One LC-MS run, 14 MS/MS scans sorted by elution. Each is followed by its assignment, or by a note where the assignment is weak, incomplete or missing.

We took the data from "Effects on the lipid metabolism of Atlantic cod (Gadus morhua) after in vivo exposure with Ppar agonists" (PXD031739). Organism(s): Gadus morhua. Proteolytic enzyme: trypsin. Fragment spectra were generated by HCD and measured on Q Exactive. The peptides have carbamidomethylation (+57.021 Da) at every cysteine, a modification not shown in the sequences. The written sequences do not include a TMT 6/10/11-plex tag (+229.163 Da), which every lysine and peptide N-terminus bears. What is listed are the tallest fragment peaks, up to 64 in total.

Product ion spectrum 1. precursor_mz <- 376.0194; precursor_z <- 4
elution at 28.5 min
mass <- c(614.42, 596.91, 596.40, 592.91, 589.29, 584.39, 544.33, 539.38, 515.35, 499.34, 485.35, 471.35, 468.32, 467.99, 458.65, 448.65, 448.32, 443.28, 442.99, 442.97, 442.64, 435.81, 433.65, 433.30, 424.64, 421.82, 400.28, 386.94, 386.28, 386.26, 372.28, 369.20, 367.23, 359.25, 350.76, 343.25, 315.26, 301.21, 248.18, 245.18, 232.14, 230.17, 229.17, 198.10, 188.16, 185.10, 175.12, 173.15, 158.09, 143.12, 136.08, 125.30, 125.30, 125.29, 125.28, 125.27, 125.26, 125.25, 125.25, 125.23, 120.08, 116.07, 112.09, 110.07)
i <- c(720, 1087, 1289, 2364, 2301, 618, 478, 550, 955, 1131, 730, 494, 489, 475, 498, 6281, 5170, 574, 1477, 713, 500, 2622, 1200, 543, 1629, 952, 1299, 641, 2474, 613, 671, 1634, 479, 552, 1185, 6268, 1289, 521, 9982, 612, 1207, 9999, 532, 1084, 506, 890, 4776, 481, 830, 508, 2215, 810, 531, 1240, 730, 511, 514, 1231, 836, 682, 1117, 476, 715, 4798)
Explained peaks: 175.12 [y_1], 386.94 [y_6^3+], 343.25 [b_1], 350.76 [b_2^2+], 386.28 [b_3^2+], 435.81 [b_4^2+], 485.35 [b_5^2+], 442.99 [b_6^3+], 158.09 [y_1-NH3], 515.35 [y_2-NH3], 614.42 [y_3-NH3], 315.26 [a_1], 112.09 [immonium R-NH3], 230.17 [cleaved tag]
Proposed peptide: IKAVVKR (medium, 75%)
Measured neutral mass: 1500.048 Da

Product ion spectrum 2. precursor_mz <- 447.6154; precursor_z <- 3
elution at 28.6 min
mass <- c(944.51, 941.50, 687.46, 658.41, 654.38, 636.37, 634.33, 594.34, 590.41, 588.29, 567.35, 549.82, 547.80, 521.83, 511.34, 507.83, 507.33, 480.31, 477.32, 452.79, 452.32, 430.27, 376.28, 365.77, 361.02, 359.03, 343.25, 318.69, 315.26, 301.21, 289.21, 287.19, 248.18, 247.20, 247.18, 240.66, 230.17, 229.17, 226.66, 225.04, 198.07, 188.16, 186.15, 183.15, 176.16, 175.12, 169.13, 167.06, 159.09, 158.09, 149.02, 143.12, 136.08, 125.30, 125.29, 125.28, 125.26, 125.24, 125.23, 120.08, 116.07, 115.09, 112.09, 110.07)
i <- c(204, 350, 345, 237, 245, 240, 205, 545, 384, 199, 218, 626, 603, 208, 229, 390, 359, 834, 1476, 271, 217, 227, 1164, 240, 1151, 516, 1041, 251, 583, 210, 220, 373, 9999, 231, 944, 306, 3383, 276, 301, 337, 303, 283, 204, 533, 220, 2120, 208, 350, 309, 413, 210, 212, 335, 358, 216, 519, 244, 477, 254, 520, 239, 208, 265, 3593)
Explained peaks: 376.28 [y_1], 477.32 [y_2], 590.41 [y_3], 687.46 [y_4], 343.25 [b_1], 480.31 [b_2], 240.66 [b_2^2+], 567.35 [b_3], 654.38 [b_4], 287.19 [y_3-NH3^2+], 636.37 [b_4-H2O], 318.69 [b_4-H2O^2+], 315.26 [a_1], 452.32 [a_2], 110.07 [immonium H], 230.17 [cleaved tag]
Proposed peptide: IHSSPITK (fairly high, 95%)
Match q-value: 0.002
Measured neutral mass: 1339.824 Da
Order taken from the database: none

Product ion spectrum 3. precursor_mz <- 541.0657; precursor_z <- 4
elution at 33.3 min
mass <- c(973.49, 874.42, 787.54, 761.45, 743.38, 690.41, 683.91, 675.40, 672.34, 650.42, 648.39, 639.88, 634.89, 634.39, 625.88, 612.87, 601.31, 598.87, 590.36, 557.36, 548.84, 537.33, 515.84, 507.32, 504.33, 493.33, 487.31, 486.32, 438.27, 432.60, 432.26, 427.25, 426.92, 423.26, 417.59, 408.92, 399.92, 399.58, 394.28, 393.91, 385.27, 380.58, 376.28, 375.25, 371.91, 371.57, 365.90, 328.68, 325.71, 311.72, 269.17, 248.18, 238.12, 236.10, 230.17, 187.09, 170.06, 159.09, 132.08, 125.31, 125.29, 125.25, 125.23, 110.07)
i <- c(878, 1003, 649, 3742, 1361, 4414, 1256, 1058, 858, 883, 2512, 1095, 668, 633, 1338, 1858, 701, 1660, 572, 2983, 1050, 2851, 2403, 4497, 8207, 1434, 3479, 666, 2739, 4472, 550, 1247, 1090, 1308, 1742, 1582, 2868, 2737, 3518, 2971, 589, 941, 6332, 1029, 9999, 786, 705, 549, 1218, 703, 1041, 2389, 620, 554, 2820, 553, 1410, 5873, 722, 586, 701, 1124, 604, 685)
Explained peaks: nothing assigned
Proposed peptide: none found
Measured neutral mass: 2160.234 Da

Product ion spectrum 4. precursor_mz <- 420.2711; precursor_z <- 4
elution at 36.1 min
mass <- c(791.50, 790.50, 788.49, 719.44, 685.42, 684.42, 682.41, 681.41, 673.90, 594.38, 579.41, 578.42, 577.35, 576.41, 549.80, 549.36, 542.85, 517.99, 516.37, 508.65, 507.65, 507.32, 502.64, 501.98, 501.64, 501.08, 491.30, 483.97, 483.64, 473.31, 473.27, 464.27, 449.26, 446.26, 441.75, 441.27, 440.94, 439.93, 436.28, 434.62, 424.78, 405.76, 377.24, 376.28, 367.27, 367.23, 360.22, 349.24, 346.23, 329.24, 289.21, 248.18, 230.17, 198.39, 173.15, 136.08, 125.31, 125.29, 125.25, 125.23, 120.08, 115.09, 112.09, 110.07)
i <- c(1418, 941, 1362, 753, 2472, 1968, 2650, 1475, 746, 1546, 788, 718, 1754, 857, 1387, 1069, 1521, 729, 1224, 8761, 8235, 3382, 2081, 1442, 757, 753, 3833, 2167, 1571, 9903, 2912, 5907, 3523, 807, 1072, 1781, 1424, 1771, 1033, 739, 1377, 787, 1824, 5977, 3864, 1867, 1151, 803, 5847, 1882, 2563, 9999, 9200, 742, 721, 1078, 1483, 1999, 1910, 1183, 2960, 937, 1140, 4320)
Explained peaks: 376.28 [y_1], 367.27 [y_2^2+], 424.78 [y_3^2+], 473.31 [y_4^2+], 434.62 [y_7^3+], 377.24 [b_1], 464.27 [b_2], 577.35 [b_3], 367.23 [b_4^2+], 473.27 [b_6^2+], 542.85 [y_5-NH3^2+], 446.26 [b_2-H2O], 349.24 [a_1], 436.28 [a_2], 549.36 [a_3], 112.09 [immonium R-NH3], 120.08 [immonium F], 230.17 [cleaved tag]
Proposed peptide: FSIRPDKK (high, 98%)
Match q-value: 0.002
Measured neutral mass: 1677.055 Da
Order taken from the database: none

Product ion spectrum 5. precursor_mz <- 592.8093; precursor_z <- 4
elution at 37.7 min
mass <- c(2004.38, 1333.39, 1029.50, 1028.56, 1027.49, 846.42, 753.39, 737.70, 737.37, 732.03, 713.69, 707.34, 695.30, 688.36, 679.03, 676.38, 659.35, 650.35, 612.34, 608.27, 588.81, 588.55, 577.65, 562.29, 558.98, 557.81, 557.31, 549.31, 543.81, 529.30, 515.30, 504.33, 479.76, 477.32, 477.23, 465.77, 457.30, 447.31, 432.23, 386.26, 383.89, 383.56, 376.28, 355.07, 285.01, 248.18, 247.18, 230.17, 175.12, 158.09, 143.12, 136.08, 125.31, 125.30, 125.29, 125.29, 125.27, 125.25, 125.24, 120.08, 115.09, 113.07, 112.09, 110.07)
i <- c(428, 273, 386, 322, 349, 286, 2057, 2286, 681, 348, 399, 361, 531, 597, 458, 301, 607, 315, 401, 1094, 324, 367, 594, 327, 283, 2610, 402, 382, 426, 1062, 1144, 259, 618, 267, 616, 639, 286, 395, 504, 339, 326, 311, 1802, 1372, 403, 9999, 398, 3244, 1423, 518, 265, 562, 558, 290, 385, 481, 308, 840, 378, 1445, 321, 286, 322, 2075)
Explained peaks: 175.12 [y_1], 695.30 [y_6], 753.39 [y_11^2+], 477.23 [b_2], 608.27 [b_3], 707.34 [b_4], 432.23 [b_5^2+], 577.65 [b_11^3+], 659.35 [b_13^3+], 688.36 [b_14^3+], 158.09 [y_1-NH3], 846.42 [b_5-NH3], 588.55 [precursor-NH3^4+], 112.09 [immonium R-NH3], 230.17 [cleaved tag], 588.81 [precursor-NH3^4+ isotope]
Proposed peptide: SCMVRPLKNEGMNSMR (fairly high, 95%)
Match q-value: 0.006
Measured neutral mass: 2367.208 Da
Order taken from the database: S1-C2, P6-E10, M12-N13

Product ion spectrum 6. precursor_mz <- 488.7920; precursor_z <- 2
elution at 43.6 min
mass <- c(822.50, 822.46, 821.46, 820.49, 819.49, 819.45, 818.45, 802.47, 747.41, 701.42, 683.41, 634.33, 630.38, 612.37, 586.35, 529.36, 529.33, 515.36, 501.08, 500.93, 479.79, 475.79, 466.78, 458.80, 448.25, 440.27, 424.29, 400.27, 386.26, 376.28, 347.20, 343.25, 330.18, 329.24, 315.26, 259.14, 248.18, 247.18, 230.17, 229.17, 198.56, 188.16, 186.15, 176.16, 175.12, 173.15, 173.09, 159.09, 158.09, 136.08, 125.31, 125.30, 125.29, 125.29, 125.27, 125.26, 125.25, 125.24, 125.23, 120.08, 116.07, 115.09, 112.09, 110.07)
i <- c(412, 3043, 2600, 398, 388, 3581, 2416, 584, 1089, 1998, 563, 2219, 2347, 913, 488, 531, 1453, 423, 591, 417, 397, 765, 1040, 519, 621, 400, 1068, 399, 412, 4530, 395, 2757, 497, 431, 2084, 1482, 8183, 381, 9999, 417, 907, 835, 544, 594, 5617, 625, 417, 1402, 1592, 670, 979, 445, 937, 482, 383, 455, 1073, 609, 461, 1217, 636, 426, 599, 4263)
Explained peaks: 175.12 [y_1], 347.20 [y_3], 634.33 [y_6], 343.25 [b_1], 630.38 [b_4], 701.42 [b_5], 802.47 [b_6], 158.09 [y_1-NH3], 259.14 [y_2-NH3], 330.18 [y_3-NH3], 612.37 [b_4-H2O], 683.41 [b_5-H2O], 315.26 [a_1], 479.79 [precursor-H2O^2+], 112.09 [immonium R-NH3], 230.17 [cleaved tag]
Proposed peptide: LVGMATR (low, 40%)
Measured neutral mass: 975.569 Da

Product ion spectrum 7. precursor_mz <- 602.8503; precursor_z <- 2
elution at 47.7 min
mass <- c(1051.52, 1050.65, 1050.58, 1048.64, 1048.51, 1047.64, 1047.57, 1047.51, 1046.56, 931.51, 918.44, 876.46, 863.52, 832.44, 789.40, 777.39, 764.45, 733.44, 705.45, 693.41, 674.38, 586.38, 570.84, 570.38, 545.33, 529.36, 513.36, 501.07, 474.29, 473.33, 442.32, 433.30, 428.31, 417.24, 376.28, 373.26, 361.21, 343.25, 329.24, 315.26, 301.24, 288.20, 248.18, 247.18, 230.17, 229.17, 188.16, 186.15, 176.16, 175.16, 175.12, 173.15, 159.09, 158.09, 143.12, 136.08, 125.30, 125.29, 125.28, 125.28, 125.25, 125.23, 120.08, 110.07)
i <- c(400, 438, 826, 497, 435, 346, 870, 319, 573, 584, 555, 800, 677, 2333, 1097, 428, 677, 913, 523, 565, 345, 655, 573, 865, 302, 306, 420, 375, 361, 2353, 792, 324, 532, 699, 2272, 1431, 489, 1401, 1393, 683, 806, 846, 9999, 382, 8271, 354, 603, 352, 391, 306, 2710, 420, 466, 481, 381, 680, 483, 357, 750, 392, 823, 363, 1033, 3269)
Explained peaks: 175.12 [y_1], 373.26 [y_3], 777.39 [y_7], 876.46 [y_8], 329.24 [b_1], 428.31 [b_2], 529.36 [b_3], 586.38 [b_4], 832.44 [b_6], 931.51 [b_7], 158.09 [y_1-NH3], 301.24 [a_1], 230.17 [cleaved tag]
Proposed peptide: VVTGMDVVR (fairly high, 90%)
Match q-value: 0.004
Measured neutral mass: 1203.686 Da
Order taken from the database: M5-D6
Probably mixed in: MLAEDELR [z=2] - 288.20 [y_2], 417.24 [y_3], 474.29 [b_2], 545.33 [b_3], 674.38 [b_4], 789.40 [b_5], 918.44 [b_6]

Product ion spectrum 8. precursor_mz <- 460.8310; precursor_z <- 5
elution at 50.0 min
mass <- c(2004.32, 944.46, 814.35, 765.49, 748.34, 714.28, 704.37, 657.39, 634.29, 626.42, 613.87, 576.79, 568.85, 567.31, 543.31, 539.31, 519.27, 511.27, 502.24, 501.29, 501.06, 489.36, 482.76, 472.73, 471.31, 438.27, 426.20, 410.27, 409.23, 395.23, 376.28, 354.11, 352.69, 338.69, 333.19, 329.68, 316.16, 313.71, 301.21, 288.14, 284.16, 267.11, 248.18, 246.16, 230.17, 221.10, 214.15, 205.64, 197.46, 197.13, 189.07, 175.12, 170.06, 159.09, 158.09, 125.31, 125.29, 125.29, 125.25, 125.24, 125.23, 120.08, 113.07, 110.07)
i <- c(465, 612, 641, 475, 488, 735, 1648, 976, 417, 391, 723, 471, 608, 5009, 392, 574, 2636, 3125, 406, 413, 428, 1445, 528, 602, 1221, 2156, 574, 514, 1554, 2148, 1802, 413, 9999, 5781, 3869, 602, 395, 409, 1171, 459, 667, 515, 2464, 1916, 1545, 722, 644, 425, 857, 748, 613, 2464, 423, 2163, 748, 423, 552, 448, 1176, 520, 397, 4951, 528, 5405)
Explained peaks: nothing assigned
Proposed peptide: unassigned
Measured neutral mass: 2299.119 Da

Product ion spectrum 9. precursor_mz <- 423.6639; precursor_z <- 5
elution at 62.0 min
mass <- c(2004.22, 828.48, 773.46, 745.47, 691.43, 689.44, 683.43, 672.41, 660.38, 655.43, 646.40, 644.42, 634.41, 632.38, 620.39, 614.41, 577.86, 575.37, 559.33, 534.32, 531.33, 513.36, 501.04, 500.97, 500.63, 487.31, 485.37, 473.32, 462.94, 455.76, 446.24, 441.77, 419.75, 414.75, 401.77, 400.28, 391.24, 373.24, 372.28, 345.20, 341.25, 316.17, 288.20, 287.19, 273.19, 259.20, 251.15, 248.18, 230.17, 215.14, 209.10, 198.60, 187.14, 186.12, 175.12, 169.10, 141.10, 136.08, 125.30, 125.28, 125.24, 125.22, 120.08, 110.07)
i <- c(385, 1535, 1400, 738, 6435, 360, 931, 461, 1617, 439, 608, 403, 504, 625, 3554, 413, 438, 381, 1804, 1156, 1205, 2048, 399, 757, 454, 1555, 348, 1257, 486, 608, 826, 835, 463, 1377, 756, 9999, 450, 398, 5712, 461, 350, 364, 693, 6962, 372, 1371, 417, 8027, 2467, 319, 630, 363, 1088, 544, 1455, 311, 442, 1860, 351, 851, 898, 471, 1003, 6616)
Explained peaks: nothing assigned
Proposed peptide: none found
Measured neutral mass: 2113.283 Da

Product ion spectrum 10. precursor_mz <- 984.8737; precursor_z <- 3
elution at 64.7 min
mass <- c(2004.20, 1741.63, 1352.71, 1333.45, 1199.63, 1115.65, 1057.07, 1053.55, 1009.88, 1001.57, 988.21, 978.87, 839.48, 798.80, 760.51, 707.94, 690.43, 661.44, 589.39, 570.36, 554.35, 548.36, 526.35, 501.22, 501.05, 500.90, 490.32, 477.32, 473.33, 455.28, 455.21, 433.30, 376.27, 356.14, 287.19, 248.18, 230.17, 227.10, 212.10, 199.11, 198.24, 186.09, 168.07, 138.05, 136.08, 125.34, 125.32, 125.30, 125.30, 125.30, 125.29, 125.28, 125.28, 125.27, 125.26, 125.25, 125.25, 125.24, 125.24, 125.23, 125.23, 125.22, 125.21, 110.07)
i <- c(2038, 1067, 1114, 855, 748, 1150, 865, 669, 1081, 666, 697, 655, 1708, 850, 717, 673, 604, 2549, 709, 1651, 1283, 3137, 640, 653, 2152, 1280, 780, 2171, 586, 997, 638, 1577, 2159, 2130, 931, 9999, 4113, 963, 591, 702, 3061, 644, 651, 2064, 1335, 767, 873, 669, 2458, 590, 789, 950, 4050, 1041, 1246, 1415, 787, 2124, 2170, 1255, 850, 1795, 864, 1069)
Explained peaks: nothing assigned
Proposed peptide: none found
Measured neutral mass: 2951.599 Da

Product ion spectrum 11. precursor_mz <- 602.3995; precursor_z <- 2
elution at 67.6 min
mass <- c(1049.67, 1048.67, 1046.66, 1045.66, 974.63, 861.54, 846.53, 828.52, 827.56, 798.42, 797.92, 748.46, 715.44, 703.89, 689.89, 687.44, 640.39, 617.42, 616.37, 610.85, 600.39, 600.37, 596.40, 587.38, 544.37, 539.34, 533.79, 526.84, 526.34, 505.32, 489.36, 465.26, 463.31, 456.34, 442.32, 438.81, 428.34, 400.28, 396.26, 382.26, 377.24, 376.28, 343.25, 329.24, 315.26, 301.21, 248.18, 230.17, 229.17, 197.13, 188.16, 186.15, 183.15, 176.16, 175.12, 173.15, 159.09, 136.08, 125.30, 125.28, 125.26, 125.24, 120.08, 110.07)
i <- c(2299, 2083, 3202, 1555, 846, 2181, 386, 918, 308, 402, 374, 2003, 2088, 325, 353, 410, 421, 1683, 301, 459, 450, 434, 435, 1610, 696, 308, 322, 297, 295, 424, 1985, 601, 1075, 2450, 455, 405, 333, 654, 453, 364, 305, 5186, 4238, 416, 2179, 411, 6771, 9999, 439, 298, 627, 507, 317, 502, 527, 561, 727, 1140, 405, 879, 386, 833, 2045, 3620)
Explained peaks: 376.28 [y_1], 489.36 [y_2], 617.42 [y_4], 748.46 [y_5], 861.54 [y_6], 343.25 [b_1], 456.34 [b_2], 587.38 [b_3], 715.44 [b_5], 828.52 [b_6], 600.39 [y_4-NH3], 315.26 [a_1], 428.34 [a_2], 687.44 [a_5], 230.17 [cleaved tag]
Proposed peptide: LIMAGLK (very low, 25%)
Measured neutral mass: 1202.784 Da

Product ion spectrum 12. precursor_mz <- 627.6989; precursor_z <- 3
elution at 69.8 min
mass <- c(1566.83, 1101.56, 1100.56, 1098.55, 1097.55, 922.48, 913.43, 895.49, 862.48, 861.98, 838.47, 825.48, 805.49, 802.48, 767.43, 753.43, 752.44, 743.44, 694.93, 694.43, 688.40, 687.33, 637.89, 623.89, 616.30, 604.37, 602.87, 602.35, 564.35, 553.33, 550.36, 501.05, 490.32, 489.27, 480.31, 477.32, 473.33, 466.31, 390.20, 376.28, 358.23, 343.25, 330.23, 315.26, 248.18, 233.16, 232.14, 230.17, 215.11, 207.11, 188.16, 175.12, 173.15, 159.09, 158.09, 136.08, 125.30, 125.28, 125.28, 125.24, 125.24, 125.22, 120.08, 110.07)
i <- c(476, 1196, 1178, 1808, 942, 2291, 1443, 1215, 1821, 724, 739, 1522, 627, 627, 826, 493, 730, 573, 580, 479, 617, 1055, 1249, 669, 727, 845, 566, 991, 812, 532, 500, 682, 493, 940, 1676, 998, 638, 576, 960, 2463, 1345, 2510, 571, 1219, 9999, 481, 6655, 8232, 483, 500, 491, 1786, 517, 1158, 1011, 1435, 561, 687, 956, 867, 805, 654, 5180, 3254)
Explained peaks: 175.12 [y_1], 232.14 [y_2], 922.48 [y_8], 358.23 [b_1], 489.27 [b_2], 602.35 [b_3], 480.31 [b_4^2+], 564.35 [b_6^2+], 637.89 [b_7^2+], 694.43 [b_8^2+], 825.48 [b_10^2+], 158.09 [y_1-NH3], 215.11 [y_2-NH3], 688.40 [y_10-NH3^2+], 753.43 [y_11-H2O^2+], 330.23 [a_1], 120.08 [immonium F], 230.17 [cleaved tag], 694.93 [b_8^2+ isotope]
Proposed peptide: QMLKPAFLFDGR (high, 99%)
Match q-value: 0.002
Measured neutral mass: 1880.075 Da
Order taken from the database: P5-A6, F9-D10

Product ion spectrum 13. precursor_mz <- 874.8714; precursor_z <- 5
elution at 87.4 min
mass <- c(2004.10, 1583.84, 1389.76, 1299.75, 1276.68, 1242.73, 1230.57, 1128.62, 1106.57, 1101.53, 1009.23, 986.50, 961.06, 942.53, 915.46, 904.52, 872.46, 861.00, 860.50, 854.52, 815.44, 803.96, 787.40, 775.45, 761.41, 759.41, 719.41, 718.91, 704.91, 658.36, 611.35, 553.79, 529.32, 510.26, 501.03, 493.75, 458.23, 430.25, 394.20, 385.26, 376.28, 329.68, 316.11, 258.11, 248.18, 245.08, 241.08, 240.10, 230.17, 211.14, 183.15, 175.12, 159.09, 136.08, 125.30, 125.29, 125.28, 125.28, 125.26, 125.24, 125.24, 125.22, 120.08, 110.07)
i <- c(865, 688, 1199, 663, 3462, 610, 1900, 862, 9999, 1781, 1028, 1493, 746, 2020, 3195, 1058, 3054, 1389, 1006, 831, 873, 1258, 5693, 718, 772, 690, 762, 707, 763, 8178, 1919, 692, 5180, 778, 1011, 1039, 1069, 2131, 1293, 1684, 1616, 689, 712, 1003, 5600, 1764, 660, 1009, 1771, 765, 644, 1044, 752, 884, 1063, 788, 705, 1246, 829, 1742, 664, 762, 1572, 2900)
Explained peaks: nothing assigned
Proposed peptide: unassigned
Measured neutral mass: 4369.321 Da

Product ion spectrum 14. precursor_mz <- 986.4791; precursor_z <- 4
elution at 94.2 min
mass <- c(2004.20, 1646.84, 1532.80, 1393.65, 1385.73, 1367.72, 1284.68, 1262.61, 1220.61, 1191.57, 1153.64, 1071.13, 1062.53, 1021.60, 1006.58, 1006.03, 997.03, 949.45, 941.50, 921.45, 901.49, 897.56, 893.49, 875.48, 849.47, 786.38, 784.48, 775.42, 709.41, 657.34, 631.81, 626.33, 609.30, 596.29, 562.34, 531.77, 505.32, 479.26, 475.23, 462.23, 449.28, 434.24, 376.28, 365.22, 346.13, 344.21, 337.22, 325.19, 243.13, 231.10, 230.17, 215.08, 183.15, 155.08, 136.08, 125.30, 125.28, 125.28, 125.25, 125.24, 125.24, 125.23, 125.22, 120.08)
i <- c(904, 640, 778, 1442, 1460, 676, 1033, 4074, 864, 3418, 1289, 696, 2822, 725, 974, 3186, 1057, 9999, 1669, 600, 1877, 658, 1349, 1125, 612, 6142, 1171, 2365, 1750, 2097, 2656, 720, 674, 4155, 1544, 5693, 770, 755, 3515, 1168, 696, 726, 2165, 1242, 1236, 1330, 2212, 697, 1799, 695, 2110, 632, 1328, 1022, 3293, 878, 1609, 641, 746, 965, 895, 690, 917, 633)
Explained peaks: 376.28 [y_1], 505.32 [y_2], 562.34 [y_3], 709.41 [y_4], 941.50 [y_6], 344.21 [b_1], 786.38 [b_5], 949.45 [b_6], 1062.53 [b_7], 1191.57 [b_8], 1284.68 [y_9-CH4SO], 1385.73 [y_10-CH4SO], 1532.80 [y_11-CH4SO], 1646.84 [y_12-CH4SO], 921.45 [a_6], 325.19 [int PIN], 346.13 [int TED], 365.22 [int PGPI], 479.26 [int PGPIN], 626.33 [int PGPINF], 120.08 [immonium F], 136.08 [immonium Y], 230.17 [cleaved tag]
Proposed peptide: NPTEDYLETMMNEAPGPINFTM[Oxidation]FLTMFGEK (very low, 35%); alternatively NPTEDYLETM[Oxidation]MNEAPGPINFTMFLTMFGEK (very low, 30%); alternatively NPTEDYLETMM[Oxidation]NEAPGPINFTMFLTMFGEK (very low, 25%)
Positional isomers that this scan does not fully resolve.
Measured neutral mass: 3941.887 Da